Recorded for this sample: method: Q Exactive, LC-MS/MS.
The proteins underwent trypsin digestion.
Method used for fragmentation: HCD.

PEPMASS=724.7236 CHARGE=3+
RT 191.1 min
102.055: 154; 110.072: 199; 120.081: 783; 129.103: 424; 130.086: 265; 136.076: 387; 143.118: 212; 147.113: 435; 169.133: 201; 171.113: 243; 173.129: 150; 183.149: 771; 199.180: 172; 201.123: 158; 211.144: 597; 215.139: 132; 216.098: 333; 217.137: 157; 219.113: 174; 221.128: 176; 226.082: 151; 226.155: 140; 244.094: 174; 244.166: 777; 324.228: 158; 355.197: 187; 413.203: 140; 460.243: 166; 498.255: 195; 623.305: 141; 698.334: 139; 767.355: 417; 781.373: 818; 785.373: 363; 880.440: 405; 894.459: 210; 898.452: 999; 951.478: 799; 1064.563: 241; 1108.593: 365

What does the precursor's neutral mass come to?
The calculation (m/z − 1.00728) × 3 returns 2171.149 Da.

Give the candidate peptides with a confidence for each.
IPLSDGN[Deamidated]SIPIIGLGTYSEPK
Chance of being right: 0.95
Not ruled out: none

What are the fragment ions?
- 147.113: y1
- 244.166: y2
- 460.243: y4
- 623.305: y5
- 781.373: y7
- 894.459: y8
- 951.478: y9
- 1064.563: y10
- 211.144: b2
- 324.228: b3
- 698.334: b7
- 785.373: b8
- 898.452: b9
- 1108.593: b11
- 129.103: y1-18
- 130.086: y1-17
- 226.155: y2-18
- 355.197: y3-18
- 767.355: b8-18
- 880.440: b9-18
- 183.149: a2
- 143.118: int IG-28
- 171.113: int IG
- 173.129: int LS-28
- 201.123: int LS
- 413.203: int PLSD
- 102.055: imm E
- 136.076: imm Y

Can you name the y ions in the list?
y1, y2, y4, y5, y7, y8, y9 and y10.

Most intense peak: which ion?
Peak at m/z 898.452, assigned b9: the first 9 residues (IPLSDGNSI), charge 1+.

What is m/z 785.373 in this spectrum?
For m/z 785.373, the assignment is b8: the first 8 residues (IPLSDGNS), charge 1+.

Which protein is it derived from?
Aldo-keto reductase family 1 member D1 (AKR1D1, P51857), residues 10 to 30.